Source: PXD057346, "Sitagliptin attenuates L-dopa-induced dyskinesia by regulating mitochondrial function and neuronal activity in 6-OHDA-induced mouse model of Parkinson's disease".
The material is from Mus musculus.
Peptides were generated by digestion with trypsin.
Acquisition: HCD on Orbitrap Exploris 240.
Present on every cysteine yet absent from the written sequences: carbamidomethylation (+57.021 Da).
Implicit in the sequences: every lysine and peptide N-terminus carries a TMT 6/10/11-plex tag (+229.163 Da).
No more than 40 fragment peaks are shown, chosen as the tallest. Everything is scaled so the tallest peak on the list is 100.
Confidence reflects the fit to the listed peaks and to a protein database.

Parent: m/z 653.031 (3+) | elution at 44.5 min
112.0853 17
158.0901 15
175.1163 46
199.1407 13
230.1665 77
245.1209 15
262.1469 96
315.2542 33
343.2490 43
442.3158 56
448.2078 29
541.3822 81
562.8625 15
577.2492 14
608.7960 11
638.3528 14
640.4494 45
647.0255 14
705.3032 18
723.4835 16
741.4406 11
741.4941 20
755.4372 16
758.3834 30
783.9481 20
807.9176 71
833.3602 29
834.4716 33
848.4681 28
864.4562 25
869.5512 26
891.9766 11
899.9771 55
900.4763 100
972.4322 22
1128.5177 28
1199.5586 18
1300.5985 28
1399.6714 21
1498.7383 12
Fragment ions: 262.1469 -> y2; 541.3822 -> b3; 230.1665 -> intact tag; 807.9176 -> y15 2+; 442.3158 -> b2; 175.1163 -> y1; 640.4494 -> b4; 343.2490 -> b1; 315.2542 -> a1; 758.3834 -> y14 2+; 448.2078 -> y4; 833.3602 -> y7; 848.4681 -> b14 2+; 1128.5177 -> y10-NH3; 1300.5985 -> y12-NH3; 869.5512 -> b7; 972.4322 -> y8-NH3; 1399.6714 -> y13-NH3; 741.4941 -> b5; 783.9481 -> b13 2+; 705.3032 -> y6; 1199.5586 -> y11-NH3; 112.0853 -> imm. R-NH3; 723.4835 -> b5-H2O; 755.4372 -> b12 2+; 158.0901 -> y1-NH3; 245.1209 -> y2-NH3; 562.8625 -> b9 2+; 577.2492 -> y5; 647.0255 -> precursor-H2O 3+; 199.1407 -> int. VV; 1498.7383 -> y14-NH3; 891.9766 -> b15 2+; 608.7960 -> y11 2+
Proposed peptide: IVVVTAGVRQQEGESR
P(correct): 99%
Close rivals: none
Modified residues: only the fixed ones; Bonds covered: 13 of 15; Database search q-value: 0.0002; Protein: L-lactate dehydrogenase B chain (Ldhb, P16125); Neutral mass: 1956.071 Da; Order not fixed by the main ion series: A6-G7, V8-R9